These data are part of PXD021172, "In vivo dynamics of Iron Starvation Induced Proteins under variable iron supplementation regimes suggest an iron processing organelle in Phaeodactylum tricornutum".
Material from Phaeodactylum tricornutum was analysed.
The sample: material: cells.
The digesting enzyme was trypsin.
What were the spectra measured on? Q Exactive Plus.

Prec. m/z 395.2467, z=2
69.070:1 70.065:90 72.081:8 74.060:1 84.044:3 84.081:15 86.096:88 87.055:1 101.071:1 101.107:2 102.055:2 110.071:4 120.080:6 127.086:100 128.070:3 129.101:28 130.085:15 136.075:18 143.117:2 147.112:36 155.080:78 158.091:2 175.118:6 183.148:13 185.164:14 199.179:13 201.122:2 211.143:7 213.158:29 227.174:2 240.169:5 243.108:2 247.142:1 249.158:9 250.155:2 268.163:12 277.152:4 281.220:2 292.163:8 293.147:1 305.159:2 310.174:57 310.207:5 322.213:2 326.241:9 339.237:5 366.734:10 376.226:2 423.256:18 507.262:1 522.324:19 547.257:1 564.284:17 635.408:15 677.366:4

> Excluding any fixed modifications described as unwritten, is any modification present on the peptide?
No, nothing to report.

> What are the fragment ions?
147.112 is y1 | 310.174 is y2 | 423.256 is y3 | 522.324 is y4 | 635.408 is y5 | 366.734 is y6^2 | 155.080 is b2 | 268.163 is b3 | 129.101 is y1-H2O | 130.085 is y1-NH3 | 292.163 is y2-H2O | 293.147 is y2-NH3 | 250.155 is b3-H2O | 127.086 is a2 | 240.169 is a3 | 183.148 is int(PL-CO) | 185.164 is int(LV-CO) | 211.143 is int(PL) | 213.158 is int(LV) | 249.158 is int(IY-CO) | 277.152 is int(IY) | 326.241 is int(LVI) | 70.065 is Imm-P | 72.081 is Imm-V | 84.081 is Imm-K-NH3 | 86.096 is Imm-L/I | 101.107 is Imm-K | 136.075 is Imm-Y

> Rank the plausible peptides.
GPLVIYK
P(correct): 99%

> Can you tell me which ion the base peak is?
It is a2 at m/z 127.086: the first 2 residues (GP), charge 1+, minus CO.

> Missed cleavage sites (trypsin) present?
No.